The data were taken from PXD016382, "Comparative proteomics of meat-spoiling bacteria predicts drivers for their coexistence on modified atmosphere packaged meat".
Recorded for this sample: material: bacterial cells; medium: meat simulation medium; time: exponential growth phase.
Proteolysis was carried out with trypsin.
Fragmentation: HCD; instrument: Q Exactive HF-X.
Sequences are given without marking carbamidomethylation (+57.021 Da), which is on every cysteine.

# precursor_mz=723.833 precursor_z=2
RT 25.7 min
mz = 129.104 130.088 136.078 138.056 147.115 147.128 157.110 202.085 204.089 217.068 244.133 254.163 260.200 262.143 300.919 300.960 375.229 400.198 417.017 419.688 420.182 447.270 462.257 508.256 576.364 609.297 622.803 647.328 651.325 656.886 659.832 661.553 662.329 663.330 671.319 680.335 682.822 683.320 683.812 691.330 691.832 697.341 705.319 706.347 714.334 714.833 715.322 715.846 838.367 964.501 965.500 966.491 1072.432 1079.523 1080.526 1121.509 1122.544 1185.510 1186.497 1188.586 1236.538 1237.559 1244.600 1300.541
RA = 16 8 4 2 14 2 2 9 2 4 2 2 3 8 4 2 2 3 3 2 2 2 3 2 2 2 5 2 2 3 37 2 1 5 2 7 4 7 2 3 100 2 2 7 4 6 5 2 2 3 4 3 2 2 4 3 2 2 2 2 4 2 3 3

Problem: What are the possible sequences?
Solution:
  RNEQYM[+15.9949]M[+15.9949]SLDK, probability 0.99

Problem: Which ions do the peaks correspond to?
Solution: 147.115 is y1, 262.143 is y2, 375.229 is y3, 462.257 is y4, 609.297 is y5, 400.198 is b3, 691.330 is b5, 838.367 is b6, 419.688 is b6++, 1072.432 is b8, 1185.510 is b9, 1300.541 is b10, 129.104 is y1-H2O, 130.088 is y1-NH3, 244.133 is y2-H2O, 663.330 is a5, 691.832 is prec-CH4SO++, 714.833 is prec-H2O++, 715.322 is prec-NH3++, 136.078 is Y immonium